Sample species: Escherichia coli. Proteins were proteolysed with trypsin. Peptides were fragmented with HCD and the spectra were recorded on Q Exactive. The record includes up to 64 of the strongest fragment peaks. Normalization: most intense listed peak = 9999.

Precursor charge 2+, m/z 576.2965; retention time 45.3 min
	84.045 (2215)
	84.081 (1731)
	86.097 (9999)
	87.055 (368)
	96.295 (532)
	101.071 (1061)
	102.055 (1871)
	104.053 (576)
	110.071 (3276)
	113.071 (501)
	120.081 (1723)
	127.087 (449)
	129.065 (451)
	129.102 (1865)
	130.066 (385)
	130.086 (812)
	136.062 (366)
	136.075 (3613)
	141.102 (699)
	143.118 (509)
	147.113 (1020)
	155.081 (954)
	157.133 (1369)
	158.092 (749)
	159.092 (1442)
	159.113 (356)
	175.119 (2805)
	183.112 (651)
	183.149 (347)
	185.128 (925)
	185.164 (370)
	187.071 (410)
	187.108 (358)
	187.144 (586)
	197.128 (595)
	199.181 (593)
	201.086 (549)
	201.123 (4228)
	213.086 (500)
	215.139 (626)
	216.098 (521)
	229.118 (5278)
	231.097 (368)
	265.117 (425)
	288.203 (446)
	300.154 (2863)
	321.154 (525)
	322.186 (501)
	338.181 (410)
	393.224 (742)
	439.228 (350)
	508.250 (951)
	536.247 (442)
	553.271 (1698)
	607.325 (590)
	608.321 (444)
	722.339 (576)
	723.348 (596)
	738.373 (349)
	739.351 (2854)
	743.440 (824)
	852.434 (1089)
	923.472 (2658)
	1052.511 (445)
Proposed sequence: VEALWNTYR
Probability correct: 0.99
Backbone bonds with an ion: 8 of 8; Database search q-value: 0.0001; Stretches of unproven order: none
What each peak is: 84.045 [imm. E-H2O], 86.097 [imm. L/I], 87.055 [imm. N], 102.055 [imm. E], 136.075 [imm. Y], 157.133 [internal-AL-CO], 158.092 [y(1)-NH3], 159.092 [imm. W], 175.119 [y(1)], 185.128 [internal-AL], 201.086 [internal-EA], 201.123 [a(2)], 216.098 [internal-NT], 229.118 [b(2)], 265.117 [internal-TY], 300.154 [b(3)], 321.154 [y(2)-NH3], 338.181 [y(2)], 439.228 [y(3)], 536.247 [y(4)-NH3], 553.271 [y(4)], 739.351 [y(5)], 852.434 [y(6)], 923.472 [y(7)], 1052.511 [y(8)]